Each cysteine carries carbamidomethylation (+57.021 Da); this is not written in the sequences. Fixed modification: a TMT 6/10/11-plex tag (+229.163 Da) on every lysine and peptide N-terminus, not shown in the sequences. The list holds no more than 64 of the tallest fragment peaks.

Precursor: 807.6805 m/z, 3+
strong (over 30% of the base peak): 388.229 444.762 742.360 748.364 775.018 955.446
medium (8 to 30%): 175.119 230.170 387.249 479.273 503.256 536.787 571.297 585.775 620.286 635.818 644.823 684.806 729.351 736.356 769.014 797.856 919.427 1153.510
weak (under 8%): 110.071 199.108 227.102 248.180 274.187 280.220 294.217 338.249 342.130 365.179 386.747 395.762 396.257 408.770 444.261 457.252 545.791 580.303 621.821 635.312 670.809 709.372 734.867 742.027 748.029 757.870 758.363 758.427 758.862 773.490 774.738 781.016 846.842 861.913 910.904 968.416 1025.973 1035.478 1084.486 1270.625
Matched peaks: 775.018 = precursor-H3PO4+++ | 388.229 = y3 | 444.762 = b4++ | 955.446 = y8 | 536.787 = b6-H3PO4++ | 387.249 = b3++ | 729.351 = y6 | 684.806 = b8-H3PO4++ | 585.775 = b6++ | 503.256 = y4 | 479.273 = b5-H3PO4++ | 175.119 = y1 | 797.856 = b10-H3PO4++ | 230.170 = whole tag | 1153.510 = b6-NH3 | 620.286 = b7-H3PO4++ | 227.102 = int. EP | 1084.486 = y9 | 968.416 = b13-H3PO4++ | 365.179 = y6++ | 294.217 = b1++ | 342.130 = int. PED | 274.187 = y2 | 199.108 = int. EP-CO | 846.842 = b10++ | 773.490 = b3 | 910.904 = b12-H3PO4++
Ranked matches:
* KADDS[Phospho]DS[Phospho]EPEPEDNVR 99%
Molecular formula: C87[13C]8H153N23[15N]2O44P2
Cleavages seen: 11 of 15
Protein: 5'-3' exoribonuclease (xrn2, A0A0R4ISJ3)
Location: 503-518
Taxon: Danio rerio
Residues the ladder does not order: A2-D3, S5-D6, P9-E10, P11-E12

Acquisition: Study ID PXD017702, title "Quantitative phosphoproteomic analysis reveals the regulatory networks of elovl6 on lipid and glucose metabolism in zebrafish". Species sampled: Danio rerio. Recorded for this sample: material: liver; extract: IMAC phosphopeptide enrichment; tmt mix: wild type and elovl6 knockout livers. Digestion enzyme: trypsin. Instrument used: Q Exactive Plus. Fragmentation used: HCD.